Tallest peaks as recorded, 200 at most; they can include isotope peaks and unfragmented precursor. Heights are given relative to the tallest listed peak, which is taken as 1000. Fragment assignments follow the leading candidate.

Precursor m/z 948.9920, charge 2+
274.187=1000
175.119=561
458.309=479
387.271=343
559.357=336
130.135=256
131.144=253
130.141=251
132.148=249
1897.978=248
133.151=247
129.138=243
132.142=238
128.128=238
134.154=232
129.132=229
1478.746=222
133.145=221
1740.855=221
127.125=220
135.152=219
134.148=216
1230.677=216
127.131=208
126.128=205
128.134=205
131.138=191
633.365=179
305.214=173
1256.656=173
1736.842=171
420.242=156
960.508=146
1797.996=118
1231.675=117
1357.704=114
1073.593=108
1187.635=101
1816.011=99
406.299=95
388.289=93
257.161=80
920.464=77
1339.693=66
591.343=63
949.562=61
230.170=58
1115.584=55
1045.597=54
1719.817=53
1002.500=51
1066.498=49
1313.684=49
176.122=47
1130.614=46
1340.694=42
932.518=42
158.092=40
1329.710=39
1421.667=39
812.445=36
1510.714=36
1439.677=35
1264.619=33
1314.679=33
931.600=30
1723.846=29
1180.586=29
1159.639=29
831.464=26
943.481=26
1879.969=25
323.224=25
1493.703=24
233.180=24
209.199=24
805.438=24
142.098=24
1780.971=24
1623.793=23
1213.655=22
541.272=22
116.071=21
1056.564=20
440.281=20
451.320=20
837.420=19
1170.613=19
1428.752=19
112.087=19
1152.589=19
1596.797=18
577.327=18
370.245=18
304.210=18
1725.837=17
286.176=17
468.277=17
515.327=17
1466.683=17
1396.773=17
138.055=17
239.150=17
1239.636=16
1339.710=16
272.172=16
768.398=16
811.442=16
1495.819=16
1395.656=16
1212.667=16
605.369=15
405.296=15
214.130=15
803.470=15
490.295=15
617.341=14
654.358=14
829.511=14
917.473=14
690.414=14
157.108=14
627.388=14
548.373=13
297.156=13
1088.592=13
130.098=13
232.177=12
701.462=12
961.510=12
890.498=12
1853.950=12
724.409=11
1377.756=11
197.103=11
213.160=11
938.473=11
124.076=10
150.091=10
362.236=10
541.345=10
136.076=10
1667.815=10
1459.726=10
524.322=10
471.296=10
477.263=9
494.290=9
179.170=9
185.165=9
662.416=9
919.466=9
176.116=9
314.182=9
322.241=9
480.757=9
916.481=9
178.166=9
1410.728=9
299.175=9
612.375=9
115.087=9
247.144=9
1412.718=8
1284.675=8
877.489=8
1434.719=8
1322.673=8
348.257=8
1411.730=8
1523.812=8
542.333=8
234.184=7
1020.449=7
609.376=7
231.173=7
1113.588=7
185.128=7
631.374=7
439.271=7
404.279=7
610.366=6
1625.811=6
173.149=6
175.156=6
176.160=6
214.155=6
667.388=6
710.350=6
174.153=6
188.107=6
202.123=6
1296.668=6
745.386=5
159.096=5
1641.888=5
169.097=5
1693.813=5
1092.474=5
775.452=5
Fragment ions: 175.119: y1 +R; 274.187: y2 +V; 387.271: y3 +I; 458.309: y4 +A; 559.357: y5 +T; 710.350: y6 +C(triox); 1264.619: y12; 420.242: b1 +(tmtpro)-D; 477.263: b2 +G; 633.365: b3 +R; 831.464: b5 +PT; 960.508: b6 +E; 1073.593: b7 +L; 1130.614: b8 +G; 1187.635: b9 +G; 1439.677: b11 +C(triox)T; 1510.714: b12 +A; 1623.793: b13 +I; 157.108: y1-H2O; 158.092: y1-NH3; 257.161: y2-NH3; 370.245: y3-NH3; 541.345: y5-H2O; 542.333: y5-NH3; 919.466: y9-H2O; 1459.726: y14-H2O; 943.481: b6-NH3; 1056.564: b7-NH3; 1113.588: b8-NH3; 1170.613: b9-NH3; 1421.667: b11-H2O; 605.369: a3; 803.470: a5; 932.518: a6; 1045.597: a7; 1159.639: a9; 185.128: int AI; 185.165: int IV-CO; 213.160: int IV; 214.130: int GR; 286.176: int TAI; 112.087: R-NH3 immonium; 305.214: cleaved tag; 126.128: reporter; 127.125: reporter; 127.131: reporter; 128.128: reporter; 128.134: reporter; 129.132: reporter; 129.138: reporter; 130.135: reporter; 130.141: reporter; 131.138: reporter; 131.144: reporter; 132.142: reporter; 132.148: reporter; 133.145: reporter; 133.151: reporter; 134.148: reporter; 134.154: reporter; 135.152: reporter; 159.096: y1-NH3 isotope; 176.122: y1 isotope; 961.510: b6 isotope
Leading candidate: (tmtpro)-DGRPTELGGC(triox)TAIVR
Confidence: fairly confident
Formula: C71[13C]7H134N22[15N]2O28S | Calculated mass: 1895.9696 Da | Intensity explained: 68% | Bond coverage: 13 of 14 | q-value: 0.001 | From protein: VIP36-like protein (LMAN2L, Q9H0V9) | Species: Homo sapiens | Neutral mass: 1895.969 Da | Residues whose order the peaks leave open: P4-T5

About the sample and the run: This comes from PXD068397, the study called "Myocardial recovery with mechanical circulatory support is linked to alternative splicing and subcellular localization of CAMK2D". Organism of origin: Homo sapiens. The digestion used trypsin. Measurements were performed with Q Exactive HF-X as the instrument. Fragments with a clear isotope pattern were recalculated as singly charged ions.